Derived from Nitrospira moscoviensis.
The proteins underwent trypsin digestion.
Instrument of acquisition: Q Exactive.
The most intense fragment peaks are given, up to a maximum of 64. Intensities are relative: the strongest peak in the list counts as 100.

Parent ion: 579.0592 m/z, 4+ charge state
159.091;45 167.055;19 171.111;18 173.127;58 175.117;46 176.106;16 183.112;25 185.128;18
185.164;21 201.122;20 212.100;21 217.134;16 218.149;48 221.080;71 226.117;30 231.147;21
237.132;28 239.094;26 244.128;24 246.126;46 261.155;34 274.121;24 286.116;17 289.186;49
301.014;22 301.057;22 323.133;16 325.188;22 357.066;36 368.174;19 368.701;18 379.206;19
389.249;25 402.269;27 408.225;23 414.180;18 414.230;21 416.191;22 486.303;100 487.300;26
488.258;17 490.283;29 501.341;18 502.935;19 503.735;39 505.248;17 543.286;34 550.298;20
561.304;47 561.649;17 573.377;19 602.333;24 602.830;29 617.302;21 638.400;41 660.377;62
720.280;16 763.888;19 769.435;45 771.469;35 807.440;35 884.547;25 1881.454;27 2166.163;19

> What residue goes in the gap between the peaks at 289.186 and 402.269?
Gap 113.083: leucine or isoleucine (L/I), residue mass 113.084.

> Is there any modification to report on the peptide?
The answer is no.

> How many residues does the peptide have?
22 amino acid residues.

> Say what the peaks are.
y2 +AK (218.149) | y3 +A (289.186) | y4 +I (402.269) | y5 +V (501.341) | y6 +H (638.400) | y7 +M (769.435) | y9 2+ +PL (490.283) | y15 3+ (502.935) | b2 +AV (171.111) | b4 +DK (414.230) | b5 +F (561.304) | b6 +V (660.377) | b7 +F (807.440) | y2-NH3 (201.122) | y12-NH3 2+ (602.830) | b5-H2O (543.286) | b15-H2O 2+ (763.888) | int. GGP (212.100) | int. GGPL (325.188) | int. MHV (368.174) | int. PGMQ (414.180)

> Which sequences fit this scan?
AVDKFVFPGMQGGPLMHVIAAK
Conf.: almost certain
Competing matches: none

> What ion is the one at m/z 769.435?
The ion y7 gives the peak at m/z 769.435; it corresponds to the last 7 residues (MHVIAAK), charge 1+.

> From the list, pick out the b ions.
b2, b4, b5, b6 and b7.

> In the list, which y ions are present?
y2, y3, y4, y5, y6, y7, y9 and y15.

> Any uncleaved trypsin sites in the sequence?
The enzyme failed to cut after K4, giving a count of 1.